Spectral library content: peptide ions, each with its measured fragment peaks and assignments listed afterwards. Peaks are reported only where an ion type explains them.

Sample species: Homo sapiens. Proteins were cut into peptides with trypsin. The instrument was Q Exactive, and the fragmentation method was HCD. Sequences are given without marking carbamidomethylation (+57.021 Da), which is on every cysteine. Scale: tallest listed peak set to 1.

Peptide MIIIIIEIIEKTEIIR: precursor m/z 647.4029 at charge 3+
- 175.120 0.140 <y(1)>
- 199.181 0.481 <int. II-CO>
- 215.140 0.094 <int. IE-CO>
- 217.138 1.000 <a(2)>
- 227.176 0.525 <int. II>
- 243.135 0.182 <int. IE>
- 245.132 0.488 <b(2)>
- 340.261 0.222 <int. III>
- 356.219 0.272 <int. IIE>
- 358.216 0.182 <b(3)>
- 469.304 0.213 <int. IIIE>
- 557.845 0.107 <y(9)++>
- 622.368 0.134 <y(10)++>
- 631.376 0.194 <y(5)>
- 678.910 0.179 <y(11)++>
- 679.413 0.191 <y(11)++ iso1>
- 735.451 0.288 <y(12)++>
- 759.472 0.197 <y(6)>
- 791.990 0.161 <y(13)++>
- 848.541 0.131 <y(14)++>
- 888.515 0.344 <y(7)>
- 1001.602 0.430 <y(8)>
- 1114.687 0.220 <y(9)>
- 1243.729 0.354 <y(10)>
- 1356.813 0.217 <y(11)>
- 1469.893 0.074 <y(12)>
- 1470.900 0.086 <y(12) iso1>
How sure: 99%

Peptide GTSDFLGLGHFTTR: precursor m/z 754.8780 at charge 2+
- 131.082 0.039 <a(2)>
- 141.066 0.022 <b(2)-H2O>
- 159.077 0.090 <b(2)>
- 175.119 0.086 <y(1)>
- 195.089 0.020 <int. GH>
- 203.067 0.031 <int. SD>
- 228.098 0.063 <b(3)-H2O>
- 233.165 0.048 <int. FL-CO>
- 235.108 0.028 <int. DF-CO>
- 261.160 0.027 <int. FL>
- 263.103 0.037 <int. DF>
- 276.166 0.043 <y(2)>
- 286.101 0.022 <int. TSD-H2O>
- 304.112 0.026 <int. TSD>
- 318.182 0.028 <int. FLG>
- 342.154 0.023 <int. GHF>
- 343.125 0.100 <b(4)-H2O>
- 350.134 0.074 <int. SDF>
- 361.136 0.109 <b(4)>
- 377.214 0.094 <y(3)>
- 444.738 0.090 <y(8)++>
- 480.208 0.061 <a(5)>
- 490.193 0.074 <b(5)-H2O>
- 501.281 0.081 <y(9)++>
- 508.204 0.078 <b(5)>
- 524.284 0.133 <y(4)>
- 574.815 0.058 <y(10)++>
- 593.293 0.024 <a(6)>
- 603.276 0.041 <b(6)-H2O>
- 621.288 0.025 <b(6)>
- 632.327 0.030 <y(11)++>
- 660.300 0.031 <b(7)-H2O>
- 661.342 0.130 <y(5)>
- 675.844 0.043 <y(12)++>
- 718.363 0.496 <y(6)>
- 745.873 0.034 <p-H2O++>
- 831.447 0.172 <y(7)>
- 870.458 0.020 <y(8)-H2O>
- 871.450 0.037 <y(8)-NH3>
- 888.469 1.000 <y(8)>
- 1001.553 0.392 <y(9)>
- 1148.620 0.118 <y(10)>
- 1263.649 0.061 <y(11)>
- 1350.687 0.048 <y(12)>
How sure: 99%